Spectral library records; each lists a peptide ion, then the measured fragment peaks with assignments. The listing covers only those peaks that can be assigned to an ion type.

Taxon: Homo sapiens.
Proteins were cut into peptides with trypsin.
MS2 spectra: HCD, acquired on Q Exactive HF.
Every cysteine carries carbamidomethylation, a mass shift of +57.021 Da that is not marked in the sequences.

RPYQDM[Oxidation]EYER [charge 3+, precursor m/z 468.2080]
101.071 169 immonium Q
102.055 245 immonium E
136.076 719 immonium Y
175.119 999 y1
254.161 772 b2
304.161 434 y2
417.225 386 b3
446.874 513 precursor-CH4SO+++
545.288 304 b4
578.260 354 y4-H2O
596.268 796 y4
643.283 238 b5-NH3
660.312 563 b5
858.324 167 y6
Confidence: high, 99%

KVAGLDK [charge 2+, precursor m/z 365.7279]
72.081 151 immonium V
84.081 910 immonium K-NH3
86.097 688 immonium L/I
88.040 30 immonium D
101.108 47 a1
129.102 999 y1-H2O
130.087 157 y1-NH3
147.113 325 y1
244.131 30 y2-H2O
262.140 98 y2
432.244 44 y4
485.277 31 y5-H2O
503.283 250 y5
584.338 39 b6
602.352 185 y6
Confidence: high, 99%